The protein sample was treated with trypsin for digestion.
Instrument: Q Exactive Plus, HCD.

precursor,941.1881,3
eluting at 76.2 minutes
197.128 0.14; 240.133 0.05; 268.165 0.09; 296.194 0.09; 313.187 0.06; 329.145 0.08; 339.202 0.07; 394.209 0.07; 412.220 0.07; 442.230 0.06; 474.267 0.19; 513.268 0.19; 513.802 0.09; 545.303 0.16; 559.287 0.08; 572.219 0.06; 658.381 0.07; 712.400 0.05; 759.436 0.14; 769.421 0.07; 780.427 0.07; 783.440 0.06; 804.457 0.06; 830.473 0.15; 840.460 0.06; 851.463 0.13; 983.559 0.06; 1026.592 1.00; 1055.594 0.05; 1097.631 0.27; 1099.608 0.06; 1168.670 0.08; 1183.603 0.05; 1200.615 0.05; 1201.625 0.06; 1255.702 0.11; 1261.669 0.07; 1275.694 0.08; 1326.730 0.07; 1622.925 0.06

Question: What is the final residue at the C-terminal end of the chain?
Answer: R (arginine).

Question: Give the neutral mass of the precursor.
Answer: 2820.542 Da = 3 × (m/z − 1.00728).

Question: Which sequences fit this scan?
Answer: LAQEAPGLAFTTPVVASAAPVATLAPTTR (prob. 99%)

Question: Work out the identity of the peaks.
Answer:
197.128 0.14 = int. PV; 240.133 0.05 = int. AAP; 268.165 0.09 = int. PGL; 296.194 0.09 = int. PVV; 313.187 0.06 = b3; 329.145 0.08 = int. AQE; 339.202 0.07 = int. APGL; 394.209 0.07 = ?; 412.220 0.07 = ?; 442.230 0.06 = b4; 474.267 0.19 = y4; 513.268 0.19 = b5; 513.802 0.09 = y10^2; 545.303 0.16 = y5; 559.287 0.08 = ?; 572.219 0.06 = ?; 658.381 0.07 = y6; 712.400 0.05 = ?; 759.436 0.14 = y7; 769.421 0.07 = ?; 780.427 0.07 = b8; 783.440 0.06 = ?; 804.457 0.06 = ?; 830.473 0.15 = y8; 840.460 0.06 = ?; 851.463 0.13 = b9; 983.559 0.06 = ?; 1026.592 1.00 = y10; 1055.594 0.05 = ?; 1097.631 0.27 = y11; 1099.608 0.06 = ?; 1168.670 0.08 = y12; 1183.603 0.05 = b12-NH3; 1200.615 0.05 = b12; 1201.625 0.06 = b12 isotope; 1255.702 0.11 = y13; 1261.669 0.07 = ?; 1275.694 0.08 = ?; 1326.730 0.07 = y14; 1622.925 0.06 = ?

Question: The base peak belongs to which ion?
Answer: The m/z 1026.592 peak is y10, meaning the last 10 residues (PVATLAPTTR), charge 1+.

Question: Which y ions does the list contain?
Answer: y4, y5, y6, y7, y8, y10, y11, y12, y13 and y14.

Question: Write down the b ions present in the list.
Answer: b3, b4, b5, b8, b9 and b12.

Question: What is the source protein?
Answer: Calmodulin-regulated spectrin-associated protein 3 (Camsap3, Q80VC9), residues 936 to 964.